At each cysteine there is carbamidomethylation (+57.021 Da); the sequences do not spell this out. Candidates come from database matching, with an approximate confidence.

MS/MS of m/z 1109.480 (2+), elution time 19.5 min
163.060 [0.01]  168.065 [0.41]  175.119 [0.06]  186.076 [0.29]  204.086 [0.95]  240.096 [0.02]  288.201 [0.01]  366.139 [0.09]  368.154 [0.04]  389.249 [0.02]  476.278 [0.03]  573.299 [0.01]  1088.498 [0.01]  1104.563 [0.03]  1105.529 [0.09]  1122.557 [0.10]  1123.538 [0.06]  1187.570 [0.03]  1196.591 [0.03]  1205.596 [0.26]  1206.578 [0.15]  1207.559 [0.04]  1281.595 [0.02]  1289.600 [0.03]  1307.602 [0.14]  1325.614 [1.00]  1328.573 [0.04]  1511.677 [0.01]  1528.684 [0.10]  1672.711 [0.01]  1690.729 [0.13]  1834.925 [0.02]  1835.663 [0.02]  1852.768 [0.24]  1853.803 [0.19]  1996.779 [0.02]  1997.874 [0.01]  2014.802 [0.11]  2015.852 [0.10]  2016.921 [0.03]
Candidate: EQQFN[Glycan:HexNAc3Hex3]STIR
Confidence: strong
Chemical formula: C89H144N18O47
Precursor neutral mass: 2216.945 Da
Order taken from the database: E1-N5
Fragment assignments:
mz,ion
168.065,HexNAc-2H2O oxonium
175.119,y_1
186.076,HexNAc-H2O oxonium
204.086,HexNAc oxonium
240.096,b_2-H2O
288.201,y_2
366.139,HexHexNAc oxonium
368.154,b_3-H2O
389.249,y_3
476.278,y_4
573.299,y_5-NH3
1122.557,Y0
1325.614,Y1
1528.684,Y2

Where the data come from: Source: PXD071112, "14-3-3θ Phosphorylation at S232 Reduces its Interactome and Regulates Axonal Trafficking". Sample: Mus musculus. Recorded for this sample: material: cerebral cortex; genotype: 14-3-3θ S232D knock-in; sex: male; time: 3 months of age; extract: anti-14-3-3θ immunoprecipitation. The digesting enzyme was trypsin. Spectra from LTQ Orbitrap Velos, fragmentation method HCD.